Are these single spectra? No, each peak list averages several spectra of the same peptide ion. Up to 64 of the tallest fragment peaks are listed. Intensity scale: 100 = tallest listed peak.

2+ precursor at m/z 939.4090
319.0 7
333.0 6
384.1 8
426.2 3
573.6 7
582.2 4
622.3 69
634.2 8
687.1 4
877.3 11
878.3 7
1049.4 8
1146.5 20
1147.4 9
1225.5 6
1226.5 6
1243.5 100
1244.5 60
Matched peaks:
y3	319.0
y6	634.2
y9	877.3
y11	1049.4
y12	1146.5
y12++	573.6
y13	1243.5
y13++	622.3
b4	333.0
y13-H2O	1225.5
y9 13C	878.3
y12 13C	1147.4
Leading candidate: SSASSSQPPATGGEEGESGR
Certainty: 0.90
Calculated mass: 1876.8035 Da; Bond coverage: 7 of 19; Order not shown by the fragments: S1-S4, S5-Q7, A10-T11, G12-E14, E15-E17, S18-R20

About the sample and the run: Sample: Zea mays. Fragmentation: HCD. Fragment m/z values are accurate only to about 0.5.